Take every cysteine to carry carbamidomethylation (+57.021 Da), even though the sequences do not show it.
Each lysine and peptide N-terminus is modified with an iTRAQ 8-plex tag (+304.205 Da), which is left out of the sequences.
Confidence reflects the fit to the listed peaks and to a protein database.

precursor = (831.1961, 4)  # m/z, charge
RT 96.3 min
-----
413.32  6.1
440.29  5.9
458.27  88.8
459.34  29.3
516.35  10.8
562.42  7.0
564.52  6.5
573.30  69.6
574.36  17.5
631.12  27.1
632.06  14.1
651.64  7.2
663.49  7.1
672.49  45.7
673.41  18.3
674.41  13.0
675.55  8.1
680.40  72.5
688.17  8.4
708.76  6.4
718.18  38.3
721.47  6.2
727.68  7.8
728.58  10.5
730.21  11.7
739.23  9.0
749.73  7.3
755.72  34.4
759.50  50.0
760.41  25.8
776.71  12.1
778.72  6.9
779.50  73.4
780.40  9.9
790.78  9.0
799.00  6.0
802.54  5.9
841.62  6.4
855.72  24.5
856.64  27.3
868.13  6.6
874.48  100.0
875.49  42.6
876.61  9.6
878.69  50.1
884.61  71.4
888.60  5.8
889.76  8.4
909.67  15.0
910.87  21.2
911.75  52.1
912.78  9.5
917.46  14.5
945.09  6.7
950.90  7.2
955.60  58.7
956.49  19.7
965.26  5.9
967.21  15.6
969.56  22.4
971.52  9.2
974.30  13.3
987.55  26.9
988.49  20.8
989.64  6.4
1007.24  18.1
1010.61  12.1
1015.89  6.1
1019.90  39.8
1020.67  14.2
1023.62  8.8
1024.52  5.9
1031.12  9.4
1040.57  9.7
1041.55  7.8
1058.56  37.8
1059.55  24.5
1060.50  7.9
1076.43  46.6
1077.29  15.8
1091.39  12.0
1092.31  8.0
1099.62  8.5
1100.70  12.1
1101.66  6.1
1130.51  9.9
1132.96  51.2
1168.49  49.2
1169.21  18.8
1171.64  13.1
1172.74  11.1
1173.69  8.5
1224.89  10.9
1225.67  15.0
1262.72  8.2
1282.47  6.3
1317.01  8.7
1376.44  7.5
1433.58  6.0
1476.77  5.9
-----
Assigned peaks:
y_4+ 458.27
y_5+ +D 573.30
y_6+ +V 672.49
y_7+ +S 759.50
y_8+ +D 874.48
y_9+ +L 987.55
y_10+ +A 1058.56
y_11+ +L 1171.64
y_15++ 974.30
b_3+ +YLM(ox) 728.58
b_4+ +I 841.62
b_6+ +EE 1099.62
b_7+ +Y 1262.72
b_9+ +LT 1476.77
b_11++ +KE 1019.90
b_12++ +L 1076.43
b_13++ +L 1132.96
b_14++ +A 1168.49
b_15++ +L 1224.89
b_16++ +D 1282.47
y_9-H2O+ 969.56
y_10-H2O+ 1040.57
y_15-H2O++ 965.26
b_11-H2O++ 1010.61
b_17-H2O++ 1317.01
y_4+ isotope 459.34
y_5+ isotope 574.36
y_6+ isotope 673.41
y_7+ isotope 760.41
y_8+ isotope 875.49
y_9+ isotope 988.49
y_10+ isotope 1059.55
y_11+ isotope 1172.74
Match: YLM(ox)IEEYLTKELLALDSVDPEGR (0.99)
Mods: oxidation on M3
Chemical formula: C135[13C]14H241N33[15N]2O47S
Matched intensity: 47%
Cleavages seen: 15 of 22
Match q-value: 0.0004
Observed mass: 3320.755 Da
Residues whose order the peaks leave open: Y1-M3, K10-E11, P20-R23

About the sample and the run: Sampled organism(s): Rattus rattus. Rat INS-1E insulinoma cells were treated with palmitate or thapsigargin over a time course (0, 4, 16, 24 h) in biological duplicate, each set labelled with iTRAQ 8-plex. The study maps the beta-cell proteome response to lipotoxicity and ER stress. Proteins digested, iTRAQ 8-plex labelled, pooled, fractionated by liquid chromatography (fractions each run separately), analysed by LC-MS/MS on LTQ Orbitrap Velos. Sample conditions: material: INS-1E insulinoma cells; strain: INS-1E. Protein cleavage by trypsin. Instrument: LTQ Orbitrap Velos (fragmentation by CID). The fragment scans are low resolution (about ±0.5 m/z).